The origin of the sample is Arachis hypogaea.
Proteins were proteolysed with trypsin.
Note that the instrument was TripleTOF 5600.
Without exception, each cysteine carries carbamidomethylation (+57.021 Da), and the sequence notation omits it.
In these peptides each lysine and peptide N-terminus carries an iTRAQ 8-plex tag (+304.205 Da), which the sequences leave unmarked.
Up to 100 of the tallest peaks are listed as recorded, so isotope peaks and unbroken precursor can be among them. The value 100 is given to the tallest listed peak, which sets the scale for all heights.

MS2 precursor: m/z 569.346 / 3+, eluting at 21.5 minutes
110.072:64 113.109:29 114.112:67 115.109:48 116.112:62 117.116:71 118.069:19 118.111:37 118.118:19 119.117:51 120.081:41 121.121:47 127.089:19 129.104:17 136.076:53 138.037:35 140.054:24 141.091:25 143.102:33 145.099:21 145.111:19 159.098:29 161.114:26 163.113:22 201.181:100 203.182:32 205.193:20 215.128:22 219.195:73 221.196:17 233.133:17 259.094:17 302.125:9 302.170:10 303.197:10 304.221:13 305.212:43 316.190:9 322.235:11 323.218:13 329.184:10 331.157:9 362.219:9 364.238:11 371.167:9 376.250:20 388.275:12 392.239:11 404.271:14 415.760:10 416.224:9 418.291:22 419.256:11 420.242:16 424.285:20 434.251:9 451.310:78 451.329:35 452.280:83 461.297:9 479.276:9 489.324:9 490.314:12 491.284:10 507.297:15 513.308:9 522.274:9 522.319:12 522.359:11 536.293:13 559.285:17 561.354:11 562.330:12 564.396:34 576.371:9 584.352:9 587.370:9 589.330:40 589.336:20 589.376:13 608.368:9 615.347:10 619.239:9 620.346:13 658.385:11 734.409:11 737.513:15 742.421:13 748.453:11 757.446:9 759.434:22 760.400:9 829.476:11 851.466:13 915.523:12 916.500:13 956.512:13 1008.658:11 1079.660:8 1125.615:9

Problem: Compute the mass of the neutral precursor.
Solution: 1705.016 Da, obtained as 3 × (m/z − 1.00728).

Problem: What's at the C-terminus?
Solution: Lysine (K)

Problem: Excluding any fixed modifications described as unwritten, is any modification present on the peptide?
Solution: None.

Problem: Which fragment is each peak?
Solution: 452.280 b1, 451.310 y1, 117.116 reporter ion, 114.112 reporter ion, 110.072 imm H, 116.112 reporter ion, 119.117 reporter ion, 115.109 reporter ion, 121.121 reporter ion, 305.212 cleaved tag, 118.111 reporter ion, 564.396 y2, 113.109 reporter ion, 759.434 b4, 589.336 b2, 424.285 a1, 118.118 reporter ion, 915.523 b6, 561.354 a2, 1125.615 b8-NH3

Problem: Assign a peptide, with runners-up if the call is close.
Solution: FHLGVGQVIK
Match confidence: 99%

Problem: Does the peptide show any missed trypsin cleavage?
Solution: No site was missed.